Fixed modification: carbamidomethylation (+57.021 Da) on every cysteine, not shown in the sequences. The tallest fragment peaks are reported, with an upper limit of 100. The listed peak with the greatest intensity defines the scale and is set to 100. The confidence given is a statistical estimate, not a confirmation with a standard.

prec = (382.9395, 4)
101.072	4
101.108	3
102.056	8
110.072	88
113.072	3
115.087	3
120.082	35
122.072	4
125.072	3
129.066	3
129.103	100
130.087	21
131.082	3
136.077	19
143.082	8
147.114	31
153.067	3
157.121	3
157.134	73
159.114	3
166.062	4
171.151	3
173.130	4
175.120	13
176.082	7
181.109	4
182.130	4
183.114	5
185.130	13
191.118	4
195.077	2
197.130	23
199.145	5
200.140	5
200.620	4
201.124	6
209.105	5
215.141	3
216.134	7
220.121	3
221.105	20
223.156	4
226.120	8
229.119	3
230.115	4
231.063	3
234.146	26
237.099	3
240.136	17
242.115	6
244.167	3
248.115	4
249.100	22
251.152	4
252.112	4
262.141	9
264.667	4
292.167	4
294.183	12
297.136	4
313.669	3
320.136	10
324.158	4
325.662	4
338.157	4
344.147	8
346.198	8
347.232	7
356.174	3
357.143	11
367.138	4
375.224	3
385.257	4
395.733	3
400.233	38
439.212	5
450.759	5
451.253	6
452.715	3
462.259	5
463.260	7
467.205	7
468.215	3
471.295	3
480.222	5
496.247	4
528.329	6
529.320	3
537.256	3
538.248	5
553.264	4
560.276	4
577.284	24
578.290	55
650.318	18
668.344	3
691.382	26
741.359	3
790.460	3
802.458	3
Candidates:
- [-17.0265]-QHAFAHIDNHLDK [0.99]
Chemical formula: C68H97N21O20
Theoretical neutral mass: 1527.7219 Da
Share of listed intensity explained: 38%
Bonds covered: 10 of 12
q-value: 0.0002
Species: Candida albicans
Order not shown by the fragments: Q1-H2, N9-H10
Fragment matches:
y1 147.114
y2 262.141
y3 375.224
y5²⁺ 313.669
y6 741.359
y8²⁺ 496.247
b2 249.100
b3 320.136
b4 467.205
b5 538.248
b6²⁺ 338.157
y1-H2O 129.103
y1-NH3 130.087
a2 221.105
a4 439.212
internal HAF 356.174
internal DNH 367.138
internal HIDN 480.222
imm Q 101.072
imm K 101.108
imm H 110.072
imm F 120.082

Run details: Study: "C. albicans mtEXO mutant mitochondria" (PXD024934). Taxonomy: Candida albicans. Conditions of this sample: material: isolated mitochondria; extract: FASP trypsin digest. Proteins were digested with trypsin. Which instrument and fragmentation? LTQ Orbitrap Elite and HCD.